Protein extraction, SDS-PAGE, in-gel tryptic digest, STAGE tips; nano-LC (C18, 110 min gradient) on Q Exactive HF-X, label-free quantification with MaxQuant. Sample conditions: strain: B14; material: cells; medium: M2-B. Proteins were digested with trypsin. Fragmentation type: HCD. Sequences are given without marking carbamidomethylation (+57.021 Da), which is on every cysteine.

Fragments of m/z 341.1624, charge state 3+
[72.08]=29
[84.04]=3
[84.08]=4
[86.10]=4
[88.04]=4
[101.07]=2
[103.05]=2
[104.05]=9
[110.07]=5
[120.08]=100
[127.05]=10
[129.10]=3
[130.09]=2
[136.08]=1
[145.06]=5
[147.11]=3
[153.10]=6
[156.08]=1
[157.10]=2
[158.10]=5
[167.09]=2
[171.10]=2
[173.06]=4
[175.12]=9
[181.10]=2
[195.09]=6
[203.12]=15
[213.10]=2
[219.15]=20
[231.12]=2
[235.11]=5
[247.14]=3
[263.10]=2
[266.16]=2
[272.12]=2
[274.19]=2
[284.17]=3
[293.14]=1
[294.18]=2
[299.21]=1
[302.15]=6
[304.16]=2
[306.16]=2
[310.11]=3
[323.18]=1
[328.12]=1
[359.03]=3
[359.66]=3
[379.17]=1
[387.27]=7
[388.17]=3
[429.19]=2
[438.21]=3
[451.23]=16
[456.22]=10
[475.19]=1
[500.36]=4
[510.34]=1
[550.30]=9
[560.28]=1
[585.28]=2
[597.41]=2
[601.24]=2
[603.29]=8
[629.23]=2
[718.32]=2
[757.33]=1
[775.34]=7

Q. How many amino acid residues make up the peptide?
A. Residue count: 9.

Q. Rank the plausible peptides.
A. FVGDFDGHK - 99%

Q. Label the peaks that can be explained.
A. imm(F) 120.08, imm(V) 72.08, a2 219.15, y4 456.22, y5 603.29, y7 775.34, y5 2+ 302.15, internal GH 195.09, imm(H) 110.07, internal DF-CO 235.11, internal GD-CO 145.06, imm(K-NH3) 84.08, internal GD 173.06, imm(D) 88.04, y1-H2O 129.10, y1 147.11, y6 2+ 359.66, y2 284.17, y7 2+ 388.17, y4-H2O 438.21, internal DGH 310.11, b2 247.14, y1-NH3 130.09, y3 2+ 171.10, internal VG 157.10, internal DF 263.10, y6 718.32, y5-H2O 585.28, b3 304.16, y2-H2O 266.16, internal VGD 272.12, internal GH-CO 167.09, y7-H2O 757.33, y3-H2O 323.18, y7-H2O 2+ 379.17, y5-H2O 2+ 293.14